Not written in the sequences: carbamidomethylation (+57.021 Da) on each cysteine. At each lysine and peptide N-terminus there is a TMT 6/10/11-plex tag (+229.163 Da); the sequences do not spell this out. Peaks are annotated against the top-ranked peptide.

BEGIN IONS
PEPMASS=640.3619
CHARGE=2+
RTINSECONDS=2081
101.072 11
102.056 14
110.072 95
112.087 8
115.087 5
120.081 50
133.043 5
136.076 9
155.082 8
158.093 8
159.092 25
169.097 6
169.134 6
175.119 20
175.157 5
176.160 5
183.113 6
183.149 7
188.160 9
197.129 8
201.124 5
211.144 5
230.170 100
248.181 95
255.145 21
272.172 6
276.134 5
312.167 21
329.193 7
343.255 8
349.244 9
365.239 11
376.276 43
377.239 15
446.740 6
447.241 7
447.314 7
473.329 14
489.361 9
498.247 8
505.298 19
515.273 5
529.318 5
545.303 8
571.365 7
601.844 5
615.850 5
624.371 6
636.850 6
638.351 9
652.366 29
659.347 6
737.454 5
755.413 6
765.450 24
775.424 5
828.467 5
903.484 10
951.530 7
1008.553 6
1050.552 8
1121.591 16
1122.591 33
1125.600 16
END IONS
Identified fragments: 175.119 -> y1 +R; 272.172 -> y2 +P; 329.193 -> y3 +G; 515.273 -> y4 +W; 775.424 -> y6 +FL; 903.484 -> y7 +Q; 377.239 -> b1 +F; 505.298 -> b2 +Q; 652.366 -> b3 +F; 765.450 -> b4 +L; 951.530 -> b5 +W; 1008.553 -> b6 +G; 158.093 -> y1-17; 255.145 -> y2-17; 312.167 -> y3-17; 498.247 -> y4-17; 349.244 -> a1; 624.371 -> a3; 737.454 -> a4; 447.241 -> internal FLW; 101.072 -> Q immonium; 112.087 -> R-17 immonium; 120.081 -> F immonium; 159.092 -> W immonium; 230.170 -> whole tag
Candidate sequences:
* FQFLWGPR: 0.99
Modified residues: only the fixed ones; Molecular formula: C61[13C]4H91N14[15N]O12; Calculated mass: 1278.7076 Da; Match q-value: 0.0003; Protein's organism: Homo sapiens; Neutral mass: 1278.709 Da; Residues whose order the peaks leave open: none

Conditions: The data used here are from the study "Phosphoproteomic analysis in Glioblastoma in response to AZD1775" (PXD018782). The sample was sourced from Homo sapiens. For digestion, trypsin was used. Fragmented by HCD.